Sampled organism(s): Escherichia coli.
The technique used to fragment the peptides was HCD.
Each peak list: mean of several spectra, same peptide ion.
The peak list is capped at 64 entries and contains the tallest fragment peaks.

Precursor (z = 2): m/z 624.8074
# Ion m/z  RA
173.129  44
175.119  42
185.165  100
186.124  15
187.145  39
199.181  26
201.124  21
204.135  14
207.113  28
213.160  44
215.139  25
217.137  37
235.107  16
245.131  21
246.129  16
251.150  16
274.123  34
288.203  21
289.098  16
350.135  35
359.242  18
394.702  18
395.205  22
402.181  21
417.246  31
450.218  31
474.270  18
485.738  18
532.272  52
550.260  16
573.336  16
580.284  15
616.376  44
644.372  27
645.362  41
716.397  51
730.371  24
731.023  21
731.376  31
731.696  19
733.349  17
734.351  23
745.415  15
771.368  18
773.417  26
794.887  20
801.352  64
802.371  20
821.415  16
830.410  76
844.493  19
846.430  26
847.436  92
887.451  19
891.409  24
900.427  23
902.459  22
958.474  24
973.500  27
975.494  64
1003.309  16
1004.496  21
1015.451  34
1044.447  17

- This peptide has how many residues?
  The peptide has 10 residues.

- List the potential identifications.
  LC(cam)QMAIN(deam)ELR 0.99

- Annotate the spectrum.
  175.12: y1
246.13: a2
274.12: b2
288.20: y2
402.18: b3
417.25: y3
532.27: y4
645.36: y5
716.40: y6
830.41: y7-NH3
847.44: y7
958.47: y8-NH3
975.49: y8

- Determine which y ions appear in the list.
  y1, y2, y3, y4, y5, y6, y7 and y8.

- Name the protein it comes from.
  NH(3)-dependent NAD(+) synthetase (nadE, P18843), residues 59 to 68.